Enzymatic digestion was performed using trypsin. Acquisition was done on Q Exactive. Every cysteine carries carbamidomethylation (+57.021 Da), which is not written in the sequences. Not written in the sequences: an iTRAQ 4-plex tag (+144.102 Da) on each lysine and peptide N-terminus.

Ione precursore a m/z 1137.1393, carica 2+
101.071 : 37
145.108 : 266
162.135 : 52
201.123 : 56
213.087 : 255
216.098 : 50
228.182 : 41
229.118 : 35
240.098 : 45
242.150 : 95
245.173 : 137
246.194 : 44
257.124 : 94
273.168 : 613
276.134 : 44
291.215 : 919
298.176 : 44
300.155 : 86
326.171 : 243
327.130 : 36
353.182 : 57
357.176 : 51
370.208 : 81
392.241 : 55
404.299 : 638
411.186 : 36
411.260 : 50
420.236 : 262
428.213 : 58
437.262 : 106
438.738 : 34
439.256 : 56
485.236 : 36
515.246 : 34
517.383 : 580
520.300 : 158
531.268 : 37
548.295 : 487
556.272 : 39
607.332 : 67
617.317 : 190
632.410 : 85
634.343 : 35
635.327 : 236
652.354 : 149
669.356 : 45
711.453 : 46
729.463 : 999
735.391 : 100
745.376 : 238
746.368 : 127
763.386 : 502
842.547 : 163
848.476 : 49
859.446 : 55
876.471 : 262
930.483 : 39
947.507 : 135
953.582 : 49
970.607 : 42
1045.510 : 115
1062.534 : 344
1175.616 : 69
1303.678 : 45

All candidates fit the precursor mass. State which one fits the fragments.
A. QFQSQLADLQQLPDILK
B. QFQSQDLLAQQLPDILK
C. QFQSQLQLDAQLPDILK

The answer is A, QFQSQLADLQQLPDILK.

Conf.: 99%
Identified fragments:
Imm-Q: 101.07
whole tag: 145.11
int. DL-CO: 201.12
int. PD: 213.09
int. QS: 216.10
int. DL: 229.12
int. QL: 242.15
a(1): 245.17
int. QQ: 257.12
b(1): 273.17
int. FQ: 276.13
y(1): 291.22
int. LAD: 300.16
int. LPD: 326.17
int. DLQ: 357.18
int. LQQ: 370.21
a(2): 392.24
y(2): 404.30
b(2): 420.24
int. QLAD: 428.21
int. LPDI: 439.26
int. DLQQ: 485.24
y(3): 517.38
a(3): 520.30
b(3)-NH3: 531.27
b(3): 548.30
a(4): 607.33
b(4)-H2O: 617.32
y(4): 632.41
b(4): 635.33
y(5)-H2O: 711.45
y(5): 729.46
a(5): 735.39
b(5)-H2O: 745.38
b(5): 763.39
y(6): 842.55
a(6): 848.48
b(6)-NH3: 859.45
b(6): 876.47
b(7)-NH3: 930.48
b(7): 947.51
y(7)-NH3: 953.58
y(7): 970.61
b(8)-NH3: 1045.51
b(8): 1062.53
b(9): 1175.62
b(10): 1303.68